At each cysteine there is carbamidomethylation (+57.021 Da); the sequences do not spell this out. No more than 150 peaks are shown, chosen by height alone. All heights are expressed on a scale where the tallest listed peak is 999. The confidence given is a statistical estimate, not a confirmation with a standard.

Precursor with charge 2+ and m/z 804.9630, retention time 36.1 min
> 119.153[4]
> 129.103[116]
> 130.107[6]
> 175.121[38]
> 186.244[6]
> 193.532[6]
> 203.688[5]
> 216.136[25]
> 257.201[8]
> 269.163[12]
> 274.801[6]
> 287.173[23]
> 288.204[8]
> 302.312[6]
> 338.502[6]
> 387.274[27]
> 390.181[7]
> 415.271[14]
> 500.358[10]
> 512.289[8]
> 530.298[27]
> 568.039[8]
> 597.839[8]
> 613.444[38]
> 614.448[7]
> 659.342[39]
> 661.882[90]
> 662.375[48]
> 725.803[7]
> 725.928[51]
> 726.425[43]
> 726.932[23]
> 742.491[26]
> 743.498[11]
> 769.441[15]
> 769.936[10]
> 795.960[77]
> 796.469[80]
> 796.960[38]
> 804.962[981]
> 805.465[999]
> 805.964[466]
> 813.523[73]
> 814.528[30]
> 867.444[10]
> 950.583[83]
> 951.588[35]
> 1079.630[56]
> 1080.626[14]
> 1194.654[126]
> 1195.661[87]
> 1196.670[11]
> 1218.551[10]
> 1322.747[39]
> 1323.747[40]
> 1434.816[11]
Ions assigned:
y1: 175.121
y2: 288.204
y3: 387.274
y4: 500.358
y5: 613.444
y6: 742.491
y7: 813.523
y8: 950.583
y9: 1079.630
y10: 1194.654
y10²⁺: 597.839
y11: 1322.747
y11²⁺: 661.882
y12²⁺: 725.928
y13²⁺: 769.441
b3: 287.173
b4: 415.271
b5: 530.298
b6: 659.342
b8: 867.444
b13: 1434.816
b3-H2O: 269.163
b5-H2O: 512.289
parent-H2O²⁺: 795.960
parent²⁺: 804.962
SK internal: 216.136
KK internal: 257.201
y5 13C: 614.448
y12²⁺ 13C: 726.425
y12²⁺ 13C2: 726.932
y6 13C: 743.498
y13²⁺ 13C: 769.936
parent-H2O²⁺ 13C: 796.469
parent²⁺ 13C: 805.465
parent²⁺ 13C2: 805.964
y7 13C: 814.528
y8 13C: 951.588
y9 13C: 1080.626
y10 13C: 1195.661
y10 13C2: 1196.670
y11 13C: 1323.747
Possible peptides:
1. ASKKDEHAELIVLR, probability 99%
Theoretical neutral mass: 1607.8995 Da
Intensity explained: 93%
Protein match: Sialidase-2 (NEU2, Q9Y3R4)
Protein positions: 42-55
Organism: Homo sapiens
Residues whose order the peaks leave open: none

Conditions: The sample comes from Homo sapiens. The digestion used trypsin. Tandem mass spectra were obtained by HCD.